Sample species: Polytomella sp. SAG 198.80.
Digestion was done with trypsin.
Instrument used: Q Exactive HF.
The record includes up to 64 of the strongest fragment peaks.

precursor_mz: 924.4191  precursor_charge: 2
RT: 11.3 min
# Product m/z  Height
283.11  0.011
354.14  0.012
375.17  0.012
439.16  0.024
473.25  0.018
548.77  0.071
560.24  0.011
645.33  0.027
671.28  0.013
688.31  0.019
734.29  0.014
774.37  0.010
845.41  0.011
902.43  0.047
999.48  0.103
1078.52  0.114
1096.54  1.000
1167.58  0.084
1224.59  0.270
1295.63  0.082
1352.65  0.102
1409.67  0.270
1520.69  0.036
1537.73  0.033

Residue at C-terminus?
Arginine, written R.

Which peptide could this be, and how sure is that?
{"M[Oxidation]YQGGAGAPPGAETAGPGSR": "confident, 99%"}

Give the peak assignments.
283.11 → a2
375.17 → b3-CH4SO
439.16 → b3
473.25 → y5
548.77 → y12²⁺
560.24 → b6-CH4SO
645.33 → y7
688.31 → b8-CH4SO
734.29 → b8-H2O
774.37 → y8
845.41 → y9
902.43 → y10
999.48 → y11
1078.52 → y12-H2O
1096.54 → y12
1167.58 → y13
1224.59 → y14
1295.63 → y15
1352.65 → y16
1409.67 → y17
1537.73 → y18